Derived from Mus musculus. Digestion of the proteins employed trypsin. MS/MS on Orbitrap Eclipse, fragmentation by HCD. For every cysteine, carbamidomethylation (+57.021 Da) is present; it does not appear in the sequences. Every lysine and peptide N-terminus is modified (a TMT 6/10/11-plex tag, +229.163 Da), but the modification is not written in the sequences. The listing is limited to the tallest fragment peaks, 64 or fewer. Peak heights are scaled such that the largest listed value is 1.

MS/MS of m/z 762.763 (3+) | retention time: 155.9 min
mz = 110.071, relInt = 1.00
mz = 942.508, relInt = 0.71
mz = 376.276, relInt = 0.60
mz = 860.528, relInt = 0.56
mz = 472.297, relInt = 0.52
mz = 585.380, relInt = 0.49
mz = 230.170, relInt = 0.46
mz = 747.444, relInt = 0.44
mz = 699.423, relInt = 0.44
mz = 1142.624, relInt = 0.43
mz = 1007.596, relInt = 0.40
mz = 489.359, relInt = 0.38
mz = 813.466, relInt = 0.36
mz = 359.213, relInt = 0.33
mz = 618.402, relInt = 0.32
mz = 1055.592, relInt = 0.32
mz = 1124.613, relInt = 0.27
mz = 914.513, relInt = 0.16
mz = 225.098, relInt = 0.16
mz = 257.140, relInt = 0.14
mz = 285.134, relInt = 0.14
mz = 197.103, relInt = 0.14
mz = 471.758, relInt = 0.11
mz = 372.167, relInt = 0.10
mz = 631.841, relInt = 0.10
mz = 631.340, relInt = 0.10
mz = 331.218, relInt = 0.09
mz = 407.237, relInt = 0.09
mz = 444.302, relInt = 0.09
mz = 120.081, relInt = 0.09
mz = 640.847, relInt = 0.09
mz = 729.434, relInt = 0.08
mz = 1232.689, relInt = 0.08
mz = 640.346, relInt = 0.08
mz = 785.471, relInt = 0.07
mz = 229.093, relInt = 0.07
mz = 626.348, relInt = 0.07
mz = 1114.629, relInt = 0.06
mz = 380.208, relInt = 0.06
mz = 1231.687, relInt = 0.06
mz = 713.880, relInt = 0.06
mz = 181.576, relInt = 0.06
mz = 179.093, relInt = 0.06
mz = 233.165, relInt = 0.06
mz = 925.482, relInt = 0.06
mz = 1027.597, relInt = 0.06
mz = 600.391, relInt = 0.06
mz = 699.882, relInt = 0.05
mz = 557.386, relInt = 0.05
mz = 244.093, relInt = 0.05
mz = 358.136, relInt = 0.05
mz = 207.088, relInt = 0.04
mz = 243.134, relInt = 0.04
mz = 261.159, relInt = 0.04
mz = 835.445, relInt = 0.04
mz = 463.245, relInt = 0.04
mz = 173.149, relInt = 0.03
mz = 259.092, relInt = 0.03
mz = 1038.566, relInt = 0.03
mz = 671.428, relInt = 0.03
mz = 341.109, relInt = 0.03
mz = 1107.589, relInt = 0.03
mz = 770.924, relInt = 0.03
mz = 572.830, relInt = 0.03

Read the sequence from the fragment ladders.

Given a precursor m/z of 762.763 and a charge of 3+, the neutral mass equals 2285.267 Da.

y ladder (C-terminus first), start = water + proton (19.018):
y1 376.276: +357.258 = K(+229.16)
y2 489.359: +113.083 = L/I
y3 618.402: +129.043 = E
y4 747.444: +129.042 = E
y5 860.528: +113.084 = L/I
y6 1007.596: +147.068 = F
y8 1231.687: +224.091 = a gap that may be H + S (this step gives no order)
Between the last y ion and the whole peptide (MH+): 1054.59 = an open gap

b series | from N-terminus | start H+ (1.007):
b1 359.213: +358.206 = E with the terminal +229.16
b2 472.297: +113.084 = L/I
b3 585.380: +113.083 = L/I
b4 699.423: +114.043 = N
b5 813.466: +114.043 = N
b6 942.508: +129.042 = E
b7 1055.592: +113.084 = L/I
b8 1142.624: +87.032 = S

The complement of y 1007.596 lies 137.06 from b 1142.624: H

The match is the peptide ELINNELSHFLEEIK. Its calculated mass is 2285.267 Da. These steps cannot tell L from I.

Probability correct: 0.99
Peak assignments:
imm(H) 110.071
imm(F) 120.081
int SH-CO 197.103
int SH-H2O 207.088
int SH 225.098
int NN 229.093
intact tag 230.170
int FL-CO 233.165
int EL 243.134
int NE 244.093
int HF-CO 257.140
int EE 259.092
int FL 261.159
int HF 285.134
a1 331.218
int NNE 358.136
b1 359.213
int SHF 372.167
y1 376.276
a2 444.302
b2 472.297
y2 489.359
a3 557.386
y7 2+ 572.830
b3 585.380
y3-H2O 600.391
y3 618.402
b9-H2O 2+ 631.340
b9-H2O 2+ iso1 631.841
b9 2+ 640.346
b9 2+ iso1 640.847
a4 671.428
b4 699.423
b10 2+ 713.880
y4-H2O 729.434
y4 747.444
a5 785.471
b5 813.466
y5 860.528
a6 914.513
b6-NH3 925.482
b6 942.508
y6 1007.596
a7 1027.597
b7-NH3 1038.566
b7 1055.592
a8 1114.629
b8-H2O 1124.613
b8 1142.624
y8 1231.687
y8 iso1 1232.689